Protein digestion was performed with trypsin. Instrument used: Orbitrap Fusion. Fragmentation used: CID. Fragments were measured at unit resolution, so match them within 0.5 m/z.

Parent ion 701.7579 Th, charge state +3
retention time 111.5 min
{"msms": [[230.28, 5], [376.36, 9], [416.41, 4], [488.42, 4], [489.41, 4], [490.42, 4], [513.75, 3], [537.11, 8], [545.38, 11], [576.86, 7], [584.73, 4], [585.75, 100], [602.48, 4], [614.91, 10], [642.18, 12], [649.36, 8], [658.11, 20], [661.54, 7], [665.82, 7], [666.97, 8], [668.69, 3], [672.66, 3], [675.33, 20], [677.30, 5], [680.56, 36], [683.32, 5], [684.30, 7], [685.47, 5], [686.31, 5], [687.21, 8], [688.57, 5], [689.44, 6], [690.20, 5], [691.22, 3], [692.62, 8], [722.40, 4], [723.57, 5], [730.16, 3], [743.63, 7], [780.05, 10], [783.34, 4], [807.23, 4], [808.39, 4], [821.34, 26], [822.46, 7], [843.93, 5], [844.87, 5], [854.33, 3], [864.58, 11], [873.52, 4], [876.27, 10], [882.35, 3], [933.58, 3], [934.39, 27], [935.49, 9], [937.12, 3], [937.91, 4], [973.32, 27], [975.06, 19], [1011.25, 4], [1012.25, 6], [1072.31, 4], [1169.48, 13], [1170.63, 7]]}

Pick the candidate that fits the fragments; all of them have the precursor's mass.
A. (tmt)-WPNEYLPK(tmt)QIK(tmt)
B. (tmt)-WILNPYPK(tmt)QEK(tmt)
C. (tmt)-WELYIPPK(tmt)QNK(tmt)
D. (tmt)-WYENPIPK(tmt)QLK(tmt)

It is C, (tmt)-WELYIPPK(tmt)QNK(tmt). b and y ions with a match: 9 for A, 5 for B, 19 for C and 9 for D.

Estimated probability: 0.99
Peak assignments:
376.36  y1
490.42  y2
537.11  y5 2+
545.38  b2
585.75  y6 2+
642.18  y7 2+
658.11  b3
723.57  y8 2+
780.05  y9 2+
821.34  b4
822.46  b4 M+1
864.58  b10 2+
934.39  b5
935.49  b5 M+1
1169.48  y6
1170.63  y6 M+1